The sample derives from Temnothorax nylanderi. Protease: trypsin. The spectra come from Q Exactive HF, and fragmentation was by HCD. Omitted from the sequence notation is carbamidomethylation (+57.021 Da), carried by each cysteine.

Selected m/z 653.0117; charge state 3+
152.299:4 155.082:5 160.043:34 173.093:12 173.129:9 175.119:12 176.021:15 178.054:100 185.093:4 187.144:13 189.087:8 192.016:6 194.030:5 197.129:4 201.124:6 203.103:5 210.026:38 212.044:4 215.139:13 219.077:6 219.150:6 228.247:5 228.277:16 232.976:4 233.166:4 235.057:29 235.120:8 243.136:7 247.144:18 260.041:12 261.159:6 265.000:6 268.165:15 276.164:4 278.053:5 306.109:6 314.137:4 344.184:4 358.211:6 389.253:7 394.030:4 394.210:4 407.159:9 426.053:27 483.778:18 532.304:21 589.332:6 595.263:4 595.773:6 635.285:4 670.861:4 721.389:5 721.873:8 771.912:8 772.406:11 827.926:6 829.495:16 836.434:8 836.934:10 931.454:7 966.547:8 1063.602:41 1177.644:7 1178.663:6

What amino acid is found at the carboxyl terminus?
Residue: arginine (R).

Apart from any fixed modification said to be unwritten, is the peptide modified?
Modifications to report: none.

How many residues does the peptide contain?
Residue count: 17.

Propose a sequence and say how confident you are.
ATLETTYNPHNNVLTIR
Match probability: 0.99
Next best: none

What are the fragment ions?
175.119 y1 +R | 389.253 y3 +TI | 829.495 y7 | 966.547 y8 +H | 483.778 y8^2 | 1063.602 y9 +P | 532.304 y9^2 | 1177.644 y10 +N | 589.332 y10^2 | 670.861 y11^2 +Y | 721.389 y12^2 +T | 771.912 y13^2 +T | 836.434 y14^2 +E | 173.093 b2 +AT | 827.926 y14-NH3^2 | 155.082 b2-H2O | 268.165 b3-H2O | 344.184 internal-TLE | 836.934 y14^2 M+1

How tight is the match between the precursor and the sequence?
The error is +3.5 ppm relative to the theoretical m/z of 653.0094.

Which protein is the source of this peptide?
Glucosidase II subunit alpha (LOC112464816, A0A6J1QYN0, Temnothorax curvispinosus), residues 910 to 926 (other genes whose proteins hold it: 1).